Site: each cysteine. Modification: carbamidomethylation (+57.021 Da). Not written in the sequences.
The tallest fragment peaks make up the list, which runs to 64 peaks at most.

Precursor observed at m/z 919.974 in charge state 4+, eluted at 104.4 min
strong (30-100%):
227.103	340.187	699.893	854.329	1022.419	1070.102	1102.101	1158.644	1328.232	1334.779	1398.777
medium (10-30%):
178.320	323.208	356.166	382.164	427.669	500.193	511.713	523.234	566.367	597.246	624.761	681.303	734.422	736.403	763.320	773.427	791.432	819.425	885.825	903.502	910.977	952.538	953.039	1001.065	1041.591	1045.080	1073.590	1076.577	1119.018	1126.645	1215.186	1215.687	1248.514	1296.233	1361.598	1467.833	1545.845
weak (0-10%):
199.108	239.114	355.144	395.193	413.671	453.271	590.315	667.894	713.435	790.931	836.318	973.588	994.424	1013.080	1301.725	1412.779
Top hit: THTCPPCPAPELLGGPSVFLFPPKPKDTLM[+15.9949]ISR
Posterior probability: 99%
Lower-ranked matches: nothing close
Monoisotopic mass: 3675.8616 Da
Cleavages seen: 17 of 32
Measured neutral mass: 3675.867 Da
Order taken from the database: T1-H2, T3-C4, P6-C7, P8-A9, P10-E11, P16-S17, F19-L20, P23-K24, P25-D27, T28-R33
Annotated peaks: y(6) (736.403), y(9) (1076.577), y(11) (1301.725), y(12) (1398.777), y(12) 2+ (699.893), y(13) (1545.845), y(13) 2+ (773.427), y(15) 2+ (903.502), y(16) 2+ (953.039), y(18) 2+ (1045.080), y(19) 2+ (1073.590), y(20) 2+ (1102.101), y(21) 2+ (1158.644), y(22) 2+ (1215.186), y(24) 2+ (1328.232), y(24) 3+ (885.825), b(2) (239.114), b(4) (500.193), b(5) (597.246), b(7) (854.329), b(7) 2+ (427.669), b(9) (1022.419), b(9) 2+ (511.713), b(11) (1248.514), b(11) 2+ (624.761), b(12) (1361.598), b(12) 2+ (681.303), y(12)-CH4SO (1334.779), y(12)-CH4SO 2+ (667.894), y(18)-CH4SO 2+ (1013.080), y(19)-CH4SO 2+ (1041.591), y(20)-CH4SO 2+ (1070.102), y(21)-CH4SO 2+ (1126.645), y(24)-CH4SO 2+ (1296.233), b(7)-H2O (836.318), a(9) (994.424), int(PE-CO) (199.108), int(PE) (227.103), int(PPK) (323.208), int(PEL) (340.187), int(CPP) (355.144), int(PAPE) (395.193), int(PELL) (453.271), int(PPCPA) (523.234), y(22) 2+ M+1 (1215.687)

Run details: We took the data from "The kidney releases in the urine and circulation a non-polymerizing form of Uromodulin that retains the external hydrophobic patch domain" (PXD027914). Biological source: Homo sapiens. The sample: method: Orbitrap Fusion Lumos, trypsin digest, EThcD. Digest: trypsin. The technique used to fragment the peptides was HCD.